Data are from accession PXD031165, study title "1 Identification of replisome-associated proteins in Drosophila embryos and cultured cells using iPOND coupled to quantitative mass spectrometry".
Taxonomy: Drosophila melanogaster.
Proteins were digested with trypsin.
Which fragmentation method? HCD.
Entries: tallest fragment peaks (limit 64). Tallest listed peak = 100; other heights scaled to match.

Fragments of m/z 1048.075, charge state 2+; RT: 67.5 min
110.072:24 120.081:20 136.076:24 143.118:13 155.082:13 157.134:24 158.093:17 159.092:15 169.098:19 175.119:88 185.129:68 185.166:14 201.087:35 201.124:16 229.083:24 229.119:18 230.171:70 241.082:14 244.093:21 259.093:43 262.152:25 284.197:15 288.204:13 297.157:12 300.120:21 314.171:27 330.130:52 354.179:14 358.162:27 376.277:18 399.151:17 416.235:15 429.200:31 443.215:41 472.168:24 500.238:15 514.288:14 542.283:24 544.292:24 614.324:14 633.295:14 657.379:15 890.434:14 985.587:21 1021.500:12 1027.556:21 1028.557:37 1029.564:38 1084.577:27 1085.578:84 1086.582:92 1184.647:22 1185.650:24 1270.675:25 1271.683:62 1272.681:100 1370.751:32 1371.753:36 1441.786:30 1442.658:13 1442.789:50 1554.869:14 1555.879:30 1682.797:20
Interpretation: LAEEVIAVSVGPAQSQEVIR, 0.90
Molecular formula: C91H155N25O31 | Intensity explained: 29% | From protein: Electron transfer flavoprotein subunit beta (Etfb, Q8MR58) | Protein positions: 56-75 | Organism: Drosophila melanogaster | Observed mass: 2094.135 Da | Order not fixed by the main ion series: L1-A2, I6-V8, S9-V10, P12-V18
Peak identities: {"a2": 157.134, "y1-NH3": 158.093, "y1": 175.119, "b2": 185.129, "internal-VIA": 284.197, "y2": 288.204, "internal-PAQ": 297.157, "b3": 314.171, "internal-AEE": 330.130, "internal-GPAQ": 354.179, "internal-EEV": 358.162, "internal-AEEV": 429.200, "b4": 443.215, "a5": 514.288, "b5": 542.283, "y9": 1027.556, "y10": 1084.577, "y12": 1270.675}